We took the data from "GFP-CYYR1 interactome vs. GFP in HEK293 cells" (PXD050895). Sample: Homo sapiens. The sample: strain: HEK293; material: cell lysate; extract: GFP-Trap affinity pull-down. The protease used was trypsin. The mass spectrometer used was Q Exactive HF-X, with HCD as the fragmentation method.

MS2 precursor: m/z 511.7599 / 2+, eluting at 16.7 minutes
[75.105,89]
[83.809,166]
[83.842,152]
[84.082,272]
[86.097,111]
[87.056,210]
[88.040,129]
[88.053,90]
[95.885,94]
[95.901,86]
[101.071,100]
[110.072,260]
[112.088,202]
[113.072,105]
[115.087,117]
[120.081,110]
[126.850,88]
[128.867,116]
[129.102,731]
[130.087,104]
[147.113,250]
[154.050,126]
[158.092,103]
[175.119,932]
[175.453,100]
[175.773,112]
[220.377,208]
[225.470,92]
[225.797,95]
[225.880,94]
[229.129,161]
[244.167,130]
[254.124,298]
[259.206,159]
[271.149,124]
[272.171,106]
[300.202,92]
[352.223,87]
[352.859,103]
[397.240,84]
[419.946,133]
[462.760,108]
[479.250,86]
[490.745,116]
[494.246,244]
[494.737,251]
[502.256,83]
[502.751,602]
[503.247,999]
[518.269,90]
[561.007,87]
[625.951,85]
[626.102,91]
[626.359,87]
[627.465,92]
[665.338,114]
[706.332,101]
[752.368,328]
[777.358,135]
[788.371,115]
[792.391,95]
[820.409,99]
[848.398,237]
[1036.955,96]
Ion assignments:
* 175.119 = y1
* 518.269 = y5
* 665.338 = y6
* 752.368 = y7
* 271.149 = b2
* 706.332 = b6
* 777.358 = b7
* 848.398 = b8
* 158.092 = y1-NH3
* 229.129 = y2-NH3
* 254.124 = b2-NH3
* 87.056 = a1
* 820.409 = a8
* 502.751 = prec-H2O^2
* 503.247 = prec-NH3^2
* 112.088 = immonium R-NH3
* 120.081 = immonium F
Call: NRSFSNAAR
P(correct): 0.99
Formula: C41H67N17O14; Calculated monoisotopic mass: 1021.5053 Da; Precursor mass error: -0.1 ppm; Neutral mass: 1021.505 Da